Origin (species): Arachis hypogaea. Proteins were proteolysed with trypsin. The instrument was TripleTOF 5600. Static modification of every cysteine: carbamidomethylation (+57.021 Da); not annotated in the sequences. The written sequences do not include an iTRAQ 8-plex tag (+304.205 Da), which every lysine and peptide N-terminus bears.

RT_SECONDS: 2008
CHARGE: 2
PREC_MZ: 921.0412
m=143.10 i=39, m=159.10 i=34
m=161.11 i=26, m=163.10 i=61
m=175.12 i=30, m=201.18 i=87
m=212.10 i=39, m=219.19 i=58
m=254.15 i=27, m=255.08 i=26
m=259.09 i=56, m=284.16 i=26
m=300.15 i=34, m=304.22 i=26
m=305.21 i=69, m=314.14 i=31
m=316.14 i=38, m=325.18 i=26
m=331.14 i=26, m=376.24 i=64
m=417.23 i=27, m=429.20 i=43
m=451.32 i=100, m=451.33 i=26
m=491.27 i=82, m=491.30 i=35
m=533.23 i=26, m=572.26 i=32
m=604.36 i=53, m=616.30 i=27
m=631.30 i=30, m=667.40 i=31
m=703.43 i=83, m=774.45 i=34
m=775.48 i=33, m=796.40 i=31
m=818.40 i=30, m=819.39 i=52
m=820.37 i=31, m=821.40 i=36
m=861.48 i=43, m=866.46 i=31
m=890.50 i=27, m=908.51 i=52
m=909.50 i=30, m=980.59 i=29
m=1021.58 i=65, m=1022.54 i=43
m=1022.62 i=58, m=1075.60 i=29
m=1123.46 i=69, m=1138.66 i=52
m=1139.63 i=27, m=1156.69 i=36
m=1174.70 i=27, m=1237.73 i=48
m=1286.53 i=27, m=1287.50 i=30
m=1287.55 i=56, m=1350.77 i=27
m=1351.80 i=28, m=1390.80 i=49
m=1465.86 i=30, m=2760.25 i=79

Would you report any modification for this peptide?
No, nothing to report.

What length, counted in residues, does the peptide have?
It contains 12 residues.

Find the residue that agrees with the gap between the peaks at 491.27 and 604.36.
Delta = 113.09; match: leucine or isoleucine (L/I) (residue mass 113.08).

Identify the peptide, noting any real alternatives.
ADLVASLTVTDK, high

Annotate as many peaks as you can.
y1 (451.32); b4 (703.43); b2 (491.27); b3 (604.36); y8 (1138.66); y9 (1237.73); b9-18 (1156.69); y3 (667.40); y11 (1465.86); y6 (980.59); b9 (1174.70)

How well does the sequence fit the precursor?
Expected m/z 921.0456; deviation -4.8 ppm.

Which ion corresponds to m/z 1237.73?
The identity of the m/z 1237.73 peak is y9: the last 9 residues (VASLTVTDK), charge 1+.

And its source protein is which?
Mitochondrial outer membrane protein porin (Ahy_B10g105436, A0A444X7Z4), residues 232 to 243.

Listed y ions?
y1, y3, y6, y8, y9 and y11.